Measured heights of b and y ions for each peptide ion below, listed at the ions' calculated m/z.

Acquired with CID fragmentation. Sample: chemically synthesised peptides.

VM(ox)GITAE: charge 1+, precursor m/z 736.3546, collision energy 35
247.111 <11> = b2
304.133 <13> = b3
320.145 <3> = y3
417.217 <57> = b4
433.229 <1> = y4
490.251 <33> = y5
518.264 <21> = b5
589.301 <100> = b6
637.286 <2> = y6

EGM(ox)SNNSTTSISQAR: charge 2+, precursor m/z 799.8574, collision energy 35
246.156 <5> = y2
334.107 <2> = b3
374.215 <10> = y3
461.247 <100> = y4
535.182 <1> = b5
574.331 <17> = y5
633.308 <2> = y12++
649.225 <3> = b6
661.363 <41> = y6
706.825 <6> = y13++
735.336 <2> = y14++
736.257 <3> = b7
762.410 <30> = y7
837.304 <1> = b8
863.458 <26> = y8
938.352 <3> = b9
950.490 <25> = y9
1025.384 <1> = b10
1064.533 <19> = y10
1138.468 <8> = b11
1178.576 <7> = y11
1225.500 <2> = b12
1265.608 <11> = y12
1353.559 <2> = b13
1424.596 <3> = b14

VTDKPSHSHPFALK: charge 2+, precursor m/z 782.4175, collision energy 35
260.197 <3> = y2
316.150 <9> = b3
331.234 <5> = y3
426.714 <3> = b8++
444.245 <7> = b4
478.302 <4> = y4
495.244 <2> = b9++
541.298 <3> = b5
543.770 <2> = b10++
560.799 <10> = y10++
575.355 <47> = y5
617.304 <9> = b11++
624.846 <86> = y11++
628.330 <2> = b6
652.823 <29> = b12++
682.359 <16> = y12++
709.365 <69> = b13++
712.414 <9> = y6
732.883 <11> = y13++
765.389 <27> = b7
799.446 <14> = y7
852.421 <6> = b8
936.505 <9> = y8
989.480 <43> = b9
1023.537 <7> = y9
1086.533 <2> = b10
1120.590 <100> = y10
1233.601 <6> = b11
1304.638 <6> = b12
1363.712 <2> = y12
1417.722 <3> = b13

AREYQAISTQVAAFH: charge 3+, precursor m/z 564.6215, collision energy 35
303.145 <12> = y2
336.677 <6> = y6++
360.177 <16> = b6++
374.182 <88> = y3
387.201 <9> = y7++
416.719 <62> = b7++
430.717 <22> = y8++
445.219 <94> = y4
460.235 <16> = b8++
487.259 <6> = y9++
510.759 <6> = b9++
520.251 <3> = b4
544.288 <66> = y5
574.788 <25> = b10++
624.323 <69> = b11++
648.310 <9> = b5
659.841 <100> = b12++
672.346 <34> = y6
695.360 <25> = b13++
719.347 <41> = b6
768.894 <12> = b14++
773.394 <22> = y7
832.431 <44> = b7
860.426 <59> = y8
919.463 <9> = b8
973.510 <6> = y9

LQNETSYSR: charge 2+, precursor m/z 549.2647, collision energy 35
175.119 <1> = y1
242.150 <46> = b2
262.151 <8> = y2
356.193 <7> = b3
425.214 <11> = y3
485.235 <15> = b4
492.723 <18> = y8++
512.246 <22> = y4
586.283 <5> = b5
613.294 <44> = y5
673.315 <2> = b6
742.337 <21> = y6
836.378 <2> = b7
856.380 <100> = y7
984.438 <2> = y8

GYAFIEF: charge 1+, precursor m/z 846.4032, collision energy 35
292.129 <6> = b3
295.129 <2> = y2
408.213 <5> = y3
439.198 <21> = b4
552.282 <68> = b5
555.281 <7> = y4
626.318 <5> = y5
681.324 <100> = b6